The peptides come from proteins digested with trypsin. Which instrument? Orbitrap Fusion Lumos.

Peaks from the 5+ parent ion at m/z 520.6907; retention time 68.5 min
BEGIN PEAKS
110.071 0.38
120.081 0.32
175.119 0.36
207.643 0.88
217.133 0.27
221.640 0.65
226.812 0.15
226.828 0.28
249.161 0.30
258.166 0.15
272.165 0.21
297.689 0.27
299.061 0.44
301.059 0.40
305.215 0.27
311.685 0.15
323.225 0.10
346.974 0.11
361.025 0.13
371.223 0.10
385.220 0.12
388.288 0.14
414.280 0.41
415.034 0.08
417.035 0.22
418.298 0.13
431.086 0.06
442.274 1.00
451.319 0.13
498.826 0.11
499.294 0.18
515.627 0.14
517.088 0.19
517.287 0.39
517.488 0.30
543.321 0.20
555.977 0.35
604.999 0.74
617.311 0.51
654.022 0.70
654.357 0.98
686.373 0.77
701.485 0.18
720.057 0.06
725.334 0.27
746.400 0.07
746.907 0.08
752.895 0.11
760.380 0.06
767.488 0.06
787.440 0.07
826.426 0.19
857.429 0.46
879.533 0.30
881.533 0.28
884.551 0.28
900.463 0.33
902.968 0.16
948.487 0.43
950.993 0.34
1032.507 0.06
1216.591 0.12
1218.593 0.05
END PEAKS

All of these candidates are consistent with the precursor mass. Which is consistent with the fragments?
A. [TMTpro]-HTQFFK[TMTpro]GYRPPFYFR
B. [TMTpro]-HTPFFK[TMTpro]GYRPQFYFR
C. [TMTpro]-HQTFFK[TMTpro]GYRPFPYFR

B - [TMTpro]-HTPFFK[TMTpro]GYRPQFYFR. Matching b and y ions: 8 for A, 14 for B and 5 for C.

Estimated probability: 0.99
Interpreted peaks: 442.274 [b1], 654.357 [y12+++ iso1], 686.373 [y13+++], 604.999 [y11+++], 654.022 [y12+++], 221.640 [b1++], 617.311 [y9++], 857.429 [y6], 414.280 [a1], 517.287 [precursor-NH3^5], 110.071 [imm(H)], 175.119 [y1], 555.977 [y10+++], 120.081 [imm(F)], 517.488 [precursor-NH3^5 iso1], 305.215 [intact tag], 272.165 [b2++], 543.321 [b2], 517.088 [precursor-H2O^5], 311.685 [b3-H2O++], 385.220 [b4-H2O++], 1216.591 [y9-NH3], 787.440 [b4], 720.057 [y14+++], 760.380 [y5]